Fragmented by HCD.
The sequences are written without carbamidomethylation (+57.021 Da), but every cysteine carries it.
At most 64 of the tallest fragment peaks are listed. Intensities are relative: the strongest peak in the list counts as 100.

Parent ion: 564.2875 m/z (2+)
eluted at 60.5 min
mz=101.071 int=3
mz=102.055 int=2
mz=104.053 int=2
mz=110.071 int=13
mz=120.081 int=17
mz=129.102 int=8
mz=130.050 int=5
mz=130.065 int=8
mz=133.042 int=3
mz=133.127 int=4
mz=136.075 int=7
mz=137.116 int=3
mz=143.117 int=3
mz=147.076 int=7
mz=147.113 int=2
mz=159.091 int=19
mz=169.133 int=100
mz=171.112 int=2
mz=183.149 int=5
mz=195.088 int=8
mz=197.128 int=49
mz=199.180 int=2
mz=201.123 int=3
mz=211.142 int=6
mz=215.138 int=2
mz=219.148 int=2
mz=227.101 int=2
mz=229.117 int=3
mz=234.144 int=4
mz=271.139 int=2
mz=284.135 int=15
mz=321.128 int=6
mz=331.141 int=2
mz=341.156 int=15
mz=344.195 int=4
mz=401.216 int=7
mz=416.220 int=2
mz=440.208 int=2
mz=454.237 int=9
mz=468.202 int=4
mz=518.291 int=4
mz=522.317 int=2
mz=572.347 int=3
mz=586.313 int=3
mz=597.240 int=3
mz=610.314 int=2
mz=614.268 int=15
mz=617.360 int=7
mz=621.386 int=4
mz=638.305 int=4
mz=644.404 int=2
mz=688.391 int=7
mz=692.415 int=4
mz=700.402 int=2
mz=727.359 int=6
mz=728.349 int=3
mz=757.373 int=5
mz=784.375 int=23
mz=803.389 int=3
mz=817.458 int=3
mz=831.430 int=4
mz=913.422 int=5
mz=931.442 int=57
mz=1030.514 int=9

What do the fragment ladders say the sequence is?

Since the precursor at m/z 564.2875 has charge 2+, its neutral mass is 1126.560 Da.

y ladder (C-terminus first), start = water + proton (19.018):
y1 147.076: +128.058 = Q
y2 284.135: +137.059 = H
y3 341.156: +57.021 = G
y4 454.237: +113.081 = L/I
y5 614.268: +160.031 = C(+57.02)
y6 727.359: +113.091 = L/I
y7 784.375: +57.016 = G
y8 931.442: +147.067 = F
y9 1030.514: +99.072 = V
Spacing between the final y ion and MH+: 97.05 = P

The b series is read from the N-terminus and starts from a proton (1.007):
b2 197.128: +196.121 = a mass that would fit P + V
b3 344.195: +147.067 = F
b4 401.216: +57.021 = G

With a calculated mass of 1126.559 Da, PVFGICLGHQ is the matched peptide. The mass differences alone cannot distinguish L from I.

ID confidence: very high, 99%
Assignments:
immonium Q 101.071
immonium H 110.071
immonium F 120.081
y1-NH3 130.050
immonium C(cam) 133.042
GI-CO internal 143.117
y1 147.076
a2 169.133
GI internal 171.112
GH internal 195.088
b2 197.128
y2 284.135
GIC internal 331.141
y3 341.156
b3 344.195
b4 401.216
y4 454.237
CLGH internal 468.202
y5-NH3 597.240
y5 614.268
y6 727.359
y7 784.375
y8 931.442
y9 1030.514